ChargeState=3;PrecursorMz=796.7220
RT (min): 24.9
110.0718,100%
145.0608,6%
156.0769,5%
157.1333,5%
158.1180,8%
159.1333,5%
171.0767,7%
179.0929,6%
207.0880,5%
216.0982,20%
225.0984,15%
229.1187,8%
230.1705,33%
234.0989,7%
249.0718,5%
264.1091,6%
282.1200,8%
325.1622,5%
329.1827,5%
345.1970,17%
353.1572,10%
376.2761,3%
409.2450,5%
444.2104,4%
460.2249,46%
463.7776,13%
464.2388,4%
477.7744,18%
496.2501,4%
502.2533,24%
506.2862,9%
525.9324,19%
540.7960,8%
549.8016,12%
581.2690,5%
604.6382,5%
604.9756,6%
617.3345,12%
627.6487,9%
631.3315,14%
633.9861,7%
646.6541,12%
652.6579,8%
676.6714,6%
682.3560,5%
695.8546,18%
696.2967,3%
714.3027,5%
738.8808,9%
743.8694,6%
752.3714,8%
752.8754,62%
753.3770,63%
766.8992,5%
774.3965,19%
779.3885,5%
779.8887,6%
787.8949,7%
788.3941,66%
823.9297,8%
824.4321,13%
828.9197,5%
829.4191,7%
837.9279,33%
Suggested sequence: [+229.1629]-DDK[+229.1629]HGSYENAVHSGALDD
Conf.: 0.99
Other candidates: none
Modified residues: a TMT 6/10/11-plex tag on the N-terminus and a TMT 6/10/11-plex tag on K3 | Monoisotopic mass: 2387.1395 Da | Intensity explained: 70% | Bonds covered: 12 of 17 | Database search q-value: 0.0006 | From protein: T-complex protein 1 subunit alpha (Tcp1, P11983) | Location: 539-556 | Taxon: Mus musculus | Observed mass: 2387.144 Da | Stretches of unproven order: H12-L16
Peak identities:
110.07 imm. H
145.06 internal GS
207.09 internal HS-H2O
216.10 internal SGA
225.10 internal HS
229.12 internal LD
230.17 intact tag
249.07 y2
264.11 internal HGS-H2O
282.12 internal HGS
329.18 internal SGAL
345.20 b1
353.16 internal HSGA
409.25 b3²⁺
460.22 b2
477.77 b4²⁺
506.29 b5²⁺
540.80 b6-H2O²⁺
549.80 b6²⁺
631.33 b7²⁺
695.85 b8²⁺
696.30 y7-H2O
714.30 y7
743.87 b9-H2O²⁺
752.88 b9²⁺
753.38 b9²⁺ iso1
779.39 b10-H2O²⁺
779.89 b10-H2O²⁺ iso1
788.39 b10²⁺
828.92 b11-H2O²⁺
829.42 b11-NH3²⁺
837.93 b11²⁺

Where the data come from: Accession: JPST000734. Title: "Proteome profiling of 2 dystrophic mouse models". Sample origin: Mus musculus. Experimental condition: strain: C57BL/6 background; material: tibialis anterior muscle; health: mixed: healthy and Duchenne muscular dystrophy models; time: 80 weeks of age; multiplexed genotypes: wild type, mdx, mdx52 (3 mice each); fraction: IEF fraction 40. The digest was prepared with trypsin. The fragmentation method was HCD, and the measurements were made on Q Exactive.